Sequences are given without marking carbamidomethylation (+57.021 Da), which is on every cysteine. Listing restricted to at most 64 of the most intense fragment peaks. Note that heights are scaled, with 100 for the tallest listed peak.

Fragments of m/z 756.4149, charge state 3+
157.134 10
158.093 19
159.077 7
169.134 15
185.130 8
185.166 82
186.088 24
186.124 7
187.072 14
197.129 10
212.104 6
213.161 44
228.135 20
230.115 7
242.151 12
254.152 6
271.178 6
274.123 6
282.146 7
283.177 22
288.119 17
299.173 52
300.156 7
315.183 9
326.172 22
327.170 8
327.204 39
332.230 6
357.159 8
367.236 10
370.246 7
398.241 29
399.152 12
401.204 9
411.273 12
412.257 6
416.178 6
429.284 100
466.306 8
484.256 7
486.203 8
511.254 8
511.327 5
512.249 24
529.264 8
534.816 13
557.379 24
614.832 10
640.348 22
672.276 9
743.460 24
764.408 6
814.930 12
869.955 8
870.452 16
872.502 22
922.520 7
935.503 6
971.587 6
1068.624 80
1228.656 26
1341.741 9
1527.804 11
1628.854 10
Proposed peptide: VLNALQTGELCPVEWKPGKK, 99%
Calculated monoisotopic mass: 2266.2144 Da
Error: +3.7 ppm
Share of listed intensity explained: 91%
Backbone bonds with an ion: 14 of 19
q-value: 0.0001
Neutral mass: 2266.223 Da
Annotation:
157.134 10 int. AL-CO
158.093 19 int. NA-CO
159.077 7 int. TG
169.134 15 int. PV-CO
185.130 8 int. AL
185.166 82 a2
186.088 24 int. NA
186.124 7 int. GK
187.072 14 int. GE
197.129 10 int. PV
212.104 6 int. QT-H2O
213.161 44 b2
228.135 20 int. LN
230.115 7 int. QT
242.151 12 int. LQ
254.152 6 none
271.178 6 none
274.123 6 int. LC
282.146 7 int. GEL-H2O
283.177 22 int. KPG
288.119 17 int. TGE
299.173 52 int. LNA
300.156 7 int. GEL
315.183 9 int. WK
326.172 22 int. PVE
327.170 8 none
327.204 39 b3
332.230 6 y3
357.159 8 int. CPV
367.236 10 none
370.246 7 a4
398.241 29 b4
399.152 12 none
401.204 9 int. TGEL
411.273 12 y4-H2O
412.257 6 y4-NH3
416.178 6 int. QTGE
429.284 100 y4
466.306 8 none
484.256 7 none
486.203 8 int. CPVE
511.254 8 none
511.327 5 b5
512.249 24 int. PVEW
529.264 8 none
534.816 13 y9²⁺
557.379 24 y5
614.832 10 y10²⁺
640.348 22 int. PVEWK
672.276 9 none
743.460 24 y6
764.408 6 y13²⁺
814.930 12 y14²⁺
869.955 8 y15-H2O²⁺
870.452 16 y15-NH3²⁺
872.502 22 y7
922.520 7 none
935.503 6 y16²⁺
971.587 6 none
1068.624 80 y9
1228.656 26 y10
1341.741 9 y11
1527.804 11 y13
1628.854 10 y14

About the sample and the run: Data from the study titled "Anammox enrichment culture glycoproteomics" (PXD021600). Organisms in this study: Candidatus Kuenenia stuttgartensis and Candidatus Brocadia sapporoensis. The sample: material: enrichment culture biomass. For digestion, trypsin was used. Instrument used: Q Exactive. Fragmentation used: HCD.